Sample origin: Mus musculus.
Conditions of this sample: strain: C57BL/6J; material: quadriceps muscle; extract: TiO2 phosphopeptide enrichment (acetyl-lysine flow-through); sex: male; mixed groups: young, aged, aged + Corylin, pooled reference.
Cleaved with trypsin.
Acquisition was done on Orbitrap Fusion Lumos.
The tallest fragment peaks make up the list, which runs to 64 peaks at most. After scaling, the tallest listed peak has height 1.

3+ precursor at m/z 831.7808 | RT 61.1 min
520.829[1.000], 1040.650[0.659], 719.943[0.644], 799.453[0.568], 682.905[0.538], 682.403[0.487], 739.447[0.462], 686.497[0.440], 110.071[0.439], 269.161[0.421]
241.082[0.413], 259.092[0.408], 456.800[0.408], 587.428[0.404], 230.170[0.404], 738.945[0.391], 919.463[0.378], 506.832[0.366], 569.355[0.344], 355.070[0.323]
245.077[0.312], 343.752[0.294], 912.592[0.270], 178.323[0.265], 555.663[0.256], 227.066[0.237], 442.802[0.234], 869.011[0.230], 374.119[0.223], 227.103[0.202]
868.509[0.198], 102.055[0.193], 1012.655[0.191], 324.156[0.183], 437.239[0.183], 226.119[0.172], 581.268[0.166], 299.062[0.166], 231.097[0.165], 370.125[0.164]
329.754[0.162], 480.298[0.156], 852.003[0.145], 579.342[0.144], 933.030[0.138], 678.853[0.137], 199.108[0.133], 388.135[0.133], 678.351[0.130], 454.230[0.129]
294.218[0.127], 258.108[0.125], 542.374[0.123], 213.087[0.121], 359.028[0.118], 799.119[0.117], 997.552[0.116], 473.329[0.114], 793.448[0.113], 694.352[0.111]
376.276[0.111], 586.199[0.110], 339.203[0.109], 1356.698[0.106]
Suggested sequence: [TMT6plex]-K[TMT6plex]VPEQPPELPQLDS[Phospho]QHL (99%)
PTMs: a TMT 6/10/11-plex tag on the N-terminus, a TMT 6/10/11-plex tag on K1 and phosphorylation on S14
Elemental formula: C103[13C]8H180N25[15N]2O35P
Monoisotopic mass: 2492.3082 Da
Precursor mass error: +5.0 ppm
Bonds covered: 8 of 16
Annotated peaks:
immonium E: 102.055
immonium H: 110.071
tag ion: 230.170
y2: 269.161
b1++: 294.218
int PPE: 324.156
int LPQ: 339.203
b2++: 343.752
int PPEL: 437.239
int VPEQ: 454.230
b4++: 456.800
b5++: 520.829
b6++: 569.355
y5-H3PO4: 581.268
b1: 587.428
y12-H3PO4++: 678.351
y12-H3PO4++ isotope: 678.853
b8++: 682.403
b8++ isotope: 682.905
b2: 686.497
y6-H3PO4: 694.352
b9++: 738.945
b9++ isotope: 739.447
precursor-H3PO4+++: 799.119
b4: 912.592
y8-H3PO4: 919.463
a5: 1012.655
b5: 1040.650